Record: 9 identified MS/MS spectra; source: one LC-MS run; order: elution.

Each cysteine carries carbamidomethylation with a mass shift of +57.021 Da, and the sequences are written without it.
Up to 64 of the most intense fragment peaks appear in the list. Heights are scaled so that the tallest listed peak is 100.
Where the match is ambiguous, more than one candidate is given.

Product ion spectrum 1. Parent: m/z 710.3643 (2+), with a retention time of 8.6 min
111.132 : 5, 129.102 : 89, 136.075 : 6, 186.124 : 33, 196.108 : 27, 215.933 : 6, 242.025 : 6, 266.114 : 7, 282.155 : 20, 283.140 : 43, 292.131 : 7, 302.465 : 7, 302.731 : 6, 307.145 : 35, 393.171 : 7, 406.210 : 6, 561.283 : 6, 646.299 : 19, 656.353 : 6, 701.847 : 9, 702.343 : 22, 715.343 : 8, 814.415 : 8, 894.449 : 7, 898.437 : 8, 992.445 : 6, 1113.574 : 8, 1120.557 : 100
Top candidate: NGKPETHHLVCK 90%
Calculated monoisotopic mass: 1418.7089 Da
Assigned peaks: y1-H2O (129.102), internal-GK (186.124), b3-H2O (282.155), b3-NH3 (283.140), y2 (307.145), y3 (406.210), y5 (656.353), prec-NH3++ (701.847), y7 (894.449), b10 (1113.574), y9 (1120.557)

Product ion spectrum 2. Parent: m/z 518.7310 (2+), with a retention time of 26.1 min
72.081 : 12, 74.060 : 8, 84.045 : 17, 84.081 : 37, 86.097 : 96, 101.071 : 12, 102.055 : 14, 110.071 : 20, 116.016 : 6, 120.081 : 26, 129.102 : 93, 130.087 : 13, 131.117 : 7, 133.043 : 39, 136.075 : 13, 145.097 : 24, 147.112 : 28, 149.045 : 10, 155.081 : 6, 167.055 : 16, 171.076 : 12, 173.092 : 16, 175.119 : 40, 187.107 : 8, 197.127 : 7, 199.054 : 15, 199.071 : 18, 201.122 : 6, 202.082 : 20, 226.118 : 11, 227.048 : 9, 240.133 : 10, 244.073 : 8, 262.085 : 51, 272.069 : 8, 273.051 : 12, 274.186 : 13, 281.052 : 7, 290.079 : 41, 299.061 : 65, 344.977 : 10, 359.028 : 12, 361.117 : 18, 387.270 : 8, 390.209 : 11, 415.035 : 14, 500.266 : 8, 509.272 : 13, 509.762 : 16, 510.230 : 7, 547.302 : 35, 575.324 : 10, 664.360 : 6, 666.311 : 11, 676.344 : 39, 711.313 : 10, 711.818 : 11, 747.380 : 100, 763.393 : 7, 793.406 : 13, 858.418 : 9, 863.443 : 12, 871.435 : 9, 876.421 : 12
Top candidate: CEAECIVR 99%
Calculated monoisotopic mass: 1035.4478 Da
Assigned peaks: immonium V (72.081), immonium E-H2O (84.045), immonium L/I (86.097), immonium E (102.055), a1 (133.043), y1 (175.119), a2 (262.085), b2-H2O (272.069), y2 (274.186), b2 (290.079), b3 (361.117), y3 (387.270), y4 (547.302), y5 (676.344), y6 (747.380), y7-H2O (858.418), y7 (876.421)

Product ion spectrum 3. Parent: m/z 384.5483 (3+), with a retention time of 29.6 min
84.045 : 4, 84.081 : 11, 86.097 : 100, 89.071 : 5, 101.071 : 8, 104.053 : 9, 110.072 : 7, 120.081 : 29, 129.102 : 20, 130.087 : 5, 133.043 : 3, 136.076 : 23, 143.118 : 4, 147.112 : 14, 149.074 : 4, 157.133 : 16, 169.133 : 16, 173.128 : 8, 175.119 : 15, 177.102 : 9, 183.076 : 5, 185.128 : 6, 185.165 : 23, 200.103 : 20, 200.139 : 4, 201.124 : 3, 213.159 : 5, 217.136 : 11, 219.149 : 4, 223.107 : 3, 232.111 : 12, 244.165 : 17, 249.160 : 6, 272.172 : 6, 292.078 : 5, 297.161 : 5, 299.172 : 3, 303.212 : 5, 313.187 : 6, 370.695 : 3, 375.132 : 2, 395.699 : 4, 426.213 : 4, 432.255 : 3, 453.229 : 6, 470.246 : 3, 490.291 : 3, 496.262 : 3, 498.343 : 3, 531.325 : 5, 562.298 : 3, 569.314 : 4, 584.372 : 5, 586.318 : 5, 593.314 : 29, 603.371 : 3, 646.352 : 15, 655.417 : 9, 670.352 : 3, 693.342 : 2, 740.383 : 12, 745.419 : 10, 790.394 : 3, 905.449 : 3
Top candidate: IVAQFPSHPR 99%
Calculated monoisotopic mass: 1150.6247 Da
Assigned peaks: immonium Q-NH3 (84.045), immonium L/I (86.097), immonium Q (101.071), immonium H (110.072), immonium F (120.081), y1 (175.119), a2 (185.165), internal-AQ (200.103), b2 (213.159), y2 (272.172), y5++ (297.161), internal-VAQ (299.172), y6++ (370.695), y7-NH3++ (426.213), y8++ (470.246), y4 (496.262), y5 (593.314), y6 (740.383)

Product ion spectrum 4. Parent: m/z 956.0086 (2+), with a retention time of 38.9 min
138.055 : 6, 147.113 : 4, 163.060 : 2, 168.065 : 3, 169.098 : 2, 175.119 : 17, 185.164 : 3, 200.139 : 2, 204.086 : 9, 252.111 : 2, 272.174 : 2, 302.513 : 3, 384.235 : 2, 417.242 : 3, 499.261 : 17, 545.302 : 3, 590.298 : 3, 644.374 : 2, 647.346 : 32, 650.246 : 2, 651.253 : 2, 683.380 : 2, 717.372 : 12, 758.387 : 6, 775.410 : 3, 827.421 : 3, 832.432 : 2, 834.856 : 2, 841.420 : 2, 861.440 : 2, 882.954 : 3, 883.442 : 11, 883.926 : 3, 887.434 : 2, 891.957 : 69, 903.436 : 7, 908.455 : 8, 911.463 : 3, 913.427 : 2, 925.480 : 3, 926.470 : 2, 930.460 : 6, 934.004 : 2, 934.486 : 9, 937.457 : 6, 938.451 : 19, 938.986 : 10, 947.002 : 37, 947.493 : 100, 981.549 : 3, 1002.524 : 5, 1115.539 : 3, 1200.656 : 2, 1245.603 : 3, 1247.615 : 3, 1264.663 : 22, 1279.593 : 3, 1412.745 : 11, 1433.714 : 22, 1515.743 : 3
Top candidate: NIRDALLANPADRENTK 99%
Calculated monoisotopic mass: 1909.9970 Da
Assigned peaks: y1 (147.113), internal-PA (169.098), a2 (200.139), b3 (384.235), b4 (499.261), y5 (647.346), b6 (683.380), b14++ (775.410), b15++ (832.432), b16++ (882.954), y8-NH3 (913.427), y8 (930.460), prec-H2O++ (947.002), prec-NH3++ (947.493), b9 (981.549), y10 (1115.539), b12 (1264.663), y13 (1412.745)

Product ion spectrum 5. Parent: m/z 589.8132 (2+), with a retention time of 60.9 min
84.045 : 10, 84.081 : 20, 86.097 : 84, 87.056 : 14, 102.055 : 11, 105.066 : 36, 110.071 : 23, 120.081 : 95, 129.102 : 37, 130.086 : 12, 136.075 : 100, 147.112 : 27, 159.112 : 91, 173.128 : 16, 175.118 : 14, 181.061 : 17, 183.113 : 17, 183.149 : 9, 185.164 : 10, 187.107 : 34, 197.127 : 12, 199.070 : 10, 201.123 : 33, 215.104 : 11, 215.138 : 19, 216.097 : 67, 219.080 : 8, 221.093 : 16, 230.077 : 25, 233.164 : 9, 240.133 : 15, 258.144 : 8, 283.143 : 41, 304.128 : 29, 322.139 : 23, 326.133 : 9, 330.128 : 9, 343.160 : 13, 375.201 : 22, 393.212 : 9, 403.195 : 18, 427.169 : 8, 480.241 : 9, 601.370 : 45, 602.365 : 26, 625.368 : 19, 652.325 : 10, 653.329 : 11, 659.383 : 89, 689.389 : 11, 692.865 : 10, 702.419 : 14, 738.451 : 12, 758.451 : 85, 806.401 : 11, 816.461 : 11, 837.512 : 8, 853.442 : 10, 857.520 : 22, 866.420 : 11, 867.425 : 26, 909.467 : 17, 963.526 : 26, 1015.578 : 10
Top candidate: SQFNTPPLFK 99%
Calculated monoisotopic mass: 1177.6132 Da
Assigned peaks: immonium Q-NH3 (84.045), immonium K-NH3 (84.081), immonium L/I (86.097), immonium N (87.056), immonium F (120.081), y1-H2O (129.102), y1-NH3 (130.086), y1 (147.112), b2-NH3 (199.070), b2 (216.097), y5 (601.370), y6 (702.419), y7 (816.461), y8 (963.526)
Apparently also in the isolation window: YGTVVGSLLNR [z=2] - y1 (175.118), b2 (221.093), b3 (322.139), y5 (602.365), y6 (659.383), y7 (758.451), y8 (857.520)

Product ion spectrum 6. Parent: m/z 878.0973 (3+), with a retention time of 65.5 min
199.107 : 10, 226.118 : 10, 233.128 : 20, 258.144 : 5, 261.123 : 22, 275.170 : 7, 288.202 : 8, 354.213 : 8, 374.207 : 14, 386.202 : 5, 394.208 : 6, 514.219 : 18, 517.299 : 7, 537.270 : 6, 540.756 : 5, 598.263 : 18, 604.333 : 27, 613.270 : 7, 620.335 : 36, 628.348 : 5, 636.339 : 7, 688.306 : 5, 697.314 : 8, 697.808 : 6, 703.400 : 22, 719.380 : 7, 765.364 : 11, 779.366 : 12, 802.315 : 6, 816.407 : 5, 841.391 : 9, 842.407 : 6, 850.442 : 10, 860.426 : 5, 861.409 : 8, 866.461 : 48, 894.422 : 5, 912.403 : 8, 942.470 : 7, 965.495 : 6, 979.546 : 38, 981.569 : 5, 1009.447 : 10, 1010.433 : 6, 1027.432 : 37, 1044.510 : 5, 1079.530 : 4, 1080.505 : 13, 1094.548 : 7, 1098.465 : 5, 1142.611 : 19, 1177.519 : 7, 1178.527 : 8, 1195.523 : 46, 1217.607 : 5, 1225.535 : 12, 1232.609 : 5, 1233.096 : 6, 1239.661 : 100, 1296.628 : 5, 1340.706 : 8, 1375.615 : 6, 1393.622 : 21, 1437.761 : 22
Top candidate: PAPQKQDEDADPTPYLYVSLEQK 99%
Calculated monoisotopic mass: 2631.2704 Da
Assigned peaks: internal-PT (199.107), internal-PQ (226.118), internal-PY-CO (233.128), y2-NH3 (258.144), internal-PY (261.123), y2 (275.170), internal-PQK (354.213), internal-PYL (374.207), y3-H2O (386.202), b4 (394.208), y4 (517.299), internal-PYLY (537.270), b10++ (540.756), b11++ (598.263), y5 (604.333), y10++ (620.335), internal-PYLYV (636.339), b13-H2O++ (688.306), b13++ (697.314), y6 (703.400), y12++ (719.380), y15-NH3++ (861.409), y7 (866.461), b8 (894.422), y8 (979.546), b9 (1009.447), b10 (1080.505), y9 (1142.611), b11-H2O (1177.519), b11-H2O 13C (1178.527), b11 (1195.523), y21++ (1232.609), y10 (1239.661), y11 (1340.706), b13-H2O (1375.615), b13 (1393.622), y12 (1437.761)

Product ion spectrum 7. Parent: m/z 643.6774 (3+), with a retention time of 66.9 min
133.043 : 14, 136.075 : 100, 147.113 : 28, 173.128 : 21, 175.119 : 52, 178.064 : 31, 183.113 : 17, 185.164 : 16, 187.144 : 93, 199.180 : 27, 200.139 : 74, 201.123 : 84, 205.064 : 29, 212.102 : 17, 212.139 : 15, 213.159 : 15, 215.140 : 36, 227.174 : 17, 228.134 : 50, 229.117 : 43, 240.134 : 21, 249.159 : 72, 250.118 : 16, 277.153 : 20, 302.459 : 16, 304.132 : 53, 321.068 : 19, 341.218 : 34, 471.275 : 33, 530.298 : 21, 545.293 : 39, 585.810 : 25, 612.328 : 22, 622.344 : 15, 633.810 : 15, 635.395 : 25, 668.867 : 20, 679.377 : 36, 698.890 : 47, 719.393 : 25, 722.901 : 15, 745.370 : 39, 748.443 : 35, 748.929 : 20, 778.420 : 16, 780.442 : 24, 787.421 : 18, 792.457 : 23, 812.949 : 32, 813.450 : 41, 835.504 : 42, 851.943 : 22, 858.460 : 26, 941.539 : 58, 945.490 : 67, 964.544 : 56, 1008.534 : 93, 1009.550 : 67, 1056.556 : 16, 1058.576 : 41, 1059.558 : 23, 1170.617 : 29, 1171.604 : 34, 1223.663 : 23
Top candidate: TLNYTLSQDLHLNGAIR 90%; or M(ox)GVEVLINDPEKLEGIR isolated at M+1 5%
Calculated monoisotopic mass: 1928.0116 Da
Assigned peaks, assuming the first: immonium Y (136.075), y1 (175.119), a2 (187.144), b2 (215.140), y5 (530.298), y11++ (612.328), y12++ (668.867), y13++ (719.393), y7 (780.442), y11 (1223.663)
Apparently also in the isolation window: NLLSLAEPSVDK [z=2] - y1 (147.113), b2 (228.134), b3 (341.218), y5 (545.293), y7 (745.370), y8 (858.460), y9 (945.490), y10 (1058.576)

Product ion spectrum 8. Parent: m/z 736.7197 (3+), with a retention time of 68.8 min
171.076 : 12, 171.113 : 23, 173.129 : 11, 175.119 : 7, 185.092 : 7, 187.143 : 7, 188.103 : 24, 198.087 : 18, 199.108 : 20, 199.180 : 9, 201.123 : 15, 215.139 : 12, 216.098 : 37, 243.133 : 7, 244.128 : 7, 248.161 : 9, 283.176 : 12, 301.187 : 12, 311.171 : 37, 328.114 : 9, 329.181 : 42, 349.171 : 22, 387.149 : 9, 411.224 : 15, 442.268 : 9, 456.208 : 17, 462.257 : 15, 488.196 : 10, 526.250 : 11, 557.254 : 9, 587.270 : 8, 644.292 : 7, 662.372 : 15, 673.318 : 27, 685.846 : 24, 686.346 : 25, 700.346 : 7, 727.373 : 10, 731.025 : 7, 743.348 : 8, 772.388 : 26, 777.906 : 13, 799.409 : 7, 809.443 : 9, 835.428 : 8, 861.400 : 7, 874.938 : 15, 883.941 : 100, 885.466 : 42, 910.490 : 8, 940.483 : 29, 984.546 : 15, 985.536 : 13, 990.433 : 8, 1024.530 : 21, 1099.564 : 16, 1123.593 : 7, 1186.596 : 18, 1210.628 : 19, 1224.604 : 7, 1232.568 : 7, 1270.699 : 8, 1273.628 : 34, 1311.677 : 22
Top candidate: NTIIPDDKTSVNTFSIISDK 99%
Calculated monoisotopic mass: 2207.1321 Da
Assigned peaks: internal-SI-CO (173.129), internal-TI-CO (187.143), a2 (188.103), b2-H2O (198.087), internal-SI (201.123), internal-TI (215.139), b2 (216.098), y2-H2O (244.128), a3 (301.187), b3-H2O (311.171), internal-PDD (328.114), b3 (329.181), y3 (349.171), b4 (442.268), internal-PDDK (456.208), y4 (462.257), internal-PDDKT (557.254), internal-PDDKTS (644.292), y6 (662.372), b13++ (700.346), y14++ (777.906), y7 (809.443), y15++ (835.428), y16-H2O++ (874.938), y16++ (883.941), y8 (910.490), y17++ (940.483), y9 (1024.530), y10 (1123.593), y11 (1210.628), y12 (1311.677)

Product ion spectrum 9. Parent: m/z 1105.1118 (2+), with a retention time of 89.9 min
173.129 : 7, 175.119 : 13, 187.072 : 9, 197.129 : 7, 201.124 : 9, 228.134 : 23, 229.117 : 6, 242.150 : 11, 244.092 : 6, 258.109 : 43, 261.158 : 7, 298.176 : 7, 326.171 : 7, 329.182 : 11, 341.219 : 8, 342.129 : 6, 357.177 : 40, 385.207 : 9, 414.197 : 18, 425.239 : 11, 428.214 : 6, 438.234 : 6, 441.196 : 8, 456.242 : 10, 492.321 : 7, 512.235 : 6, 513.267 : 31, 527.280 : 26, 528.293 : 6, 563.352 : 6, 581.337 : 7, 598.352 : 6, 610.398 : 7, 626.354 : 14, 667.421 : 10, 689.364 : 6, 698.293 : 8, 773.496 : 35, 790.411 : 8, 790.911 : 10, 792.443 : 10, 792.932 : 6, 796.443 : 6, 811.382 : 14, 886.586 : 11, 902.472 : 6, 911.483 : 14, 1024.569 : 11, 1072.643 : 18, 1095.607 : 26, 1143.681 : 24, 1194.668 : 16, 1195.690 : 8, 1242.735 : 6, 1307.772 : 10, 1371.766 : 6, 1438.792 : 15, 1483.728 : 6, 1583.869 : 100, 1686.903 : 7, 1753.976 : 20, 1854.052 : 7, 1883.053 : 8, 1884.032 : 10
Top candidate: DAAVVGLPDEVAGELPIAFVVK 99%
Calculated monoisotopic mass: 2208.2042 Da
Assigned peaks: b2 (187.072), internal-EV-CO (201.124), internal-VAG (228.134), internal-EV (229.117), internal-AAV (242.150), b3 (258.109), internal-LPD (326.171), a4 (329.182), internal-AAVV (341.219), internal-PDE (342.129), b4 (357.177), b5-H2O (438.234), internal-PDEV (441.196), b5 (456.242), y4 (492.321), internal-PDEVA (512.235), b6 (513.267), y5 (563.352), b7 (626.354), y7 (773.496), y15++ (792.443), y8 (886.586), y10 (1072.643), y11 (1143.681), y12 (1242.735), y13 (1371.766), y15 (1583.869), y17 (1753.976)

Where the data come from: Organism: Nasonia vitripennis. Protease: trypsin. Instrument = Q Exactive HF.